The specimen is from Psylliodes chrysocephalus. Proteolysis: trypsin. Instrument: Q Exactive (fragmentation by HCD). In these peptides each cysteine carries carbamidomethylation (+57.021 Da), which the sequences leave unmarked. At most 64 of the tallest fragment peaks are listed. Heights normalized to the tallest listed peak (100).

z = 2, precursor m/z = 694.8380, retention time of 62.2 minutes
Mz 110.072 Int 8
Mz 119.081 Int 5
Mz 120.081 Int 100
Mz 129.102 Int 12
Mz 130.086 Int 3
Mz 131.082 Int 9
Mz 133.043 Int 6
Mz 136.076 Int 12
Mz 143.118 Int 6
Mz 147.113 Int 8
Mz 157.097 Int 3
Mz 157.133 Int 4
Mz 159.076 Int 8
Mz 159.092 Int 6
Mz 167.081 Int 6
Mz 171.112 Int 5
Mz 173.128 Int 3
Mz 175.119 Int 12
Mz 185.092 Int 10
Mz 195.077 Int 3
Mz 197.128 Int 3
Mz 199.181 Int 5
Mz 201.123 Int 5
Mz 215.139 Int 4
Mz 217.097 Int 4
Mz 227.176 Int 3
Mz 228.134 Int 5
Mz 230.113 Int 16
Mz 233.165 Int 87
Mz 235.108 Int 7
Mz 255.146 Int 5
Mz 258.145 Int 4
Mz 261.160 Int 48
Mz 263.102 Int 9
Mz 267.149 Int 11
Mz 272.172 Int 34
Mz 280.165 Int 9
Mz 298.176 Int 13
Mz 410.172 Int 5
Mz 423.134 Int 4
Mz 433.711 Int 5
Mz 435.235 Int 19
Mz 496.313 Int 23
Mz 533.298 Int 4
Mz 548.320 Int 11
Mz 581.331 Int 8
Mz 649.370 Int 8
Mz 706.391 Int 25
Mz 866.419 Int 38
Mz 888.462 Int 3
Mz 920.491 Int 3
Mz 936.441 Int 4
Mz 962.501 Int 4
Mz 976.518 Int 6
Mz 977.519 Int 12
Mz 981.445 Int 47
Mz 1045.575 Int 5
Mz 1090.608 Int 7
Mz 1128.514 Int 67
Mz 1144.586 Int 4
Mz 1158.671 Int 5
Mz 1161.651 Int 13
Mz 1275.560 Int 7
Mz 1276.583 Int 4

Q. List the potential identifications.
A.
#1 LFFDCGTLYPR, confident, 99%

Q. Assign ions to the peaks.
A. y1 +R 175.119, y2 +P 272.172, y3 +Y 435.235, y4 +L 548.320, y5 +T 649.370, y6 +G 706.391, y7 +C 866.419, y7^2 433.711, y8 +D 981.445, y9 +F 1128.514, b2 +LF 261.160, y2-NH3 255.146, a2 233.165, int(GT-CO) 131.082, int(GT) 159.076, int(TL-H2O) 197.128, int(TL) 215.139, int(FD-CO) 235.108, int(FD) 263.102, int(FFD) 410.172, int(FDC) 423.134, Imm-F 120.081, Imm-C(cam) 133.043, Imm-Y 136.076

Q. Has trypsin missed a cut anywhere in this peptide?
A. No missed cleavages.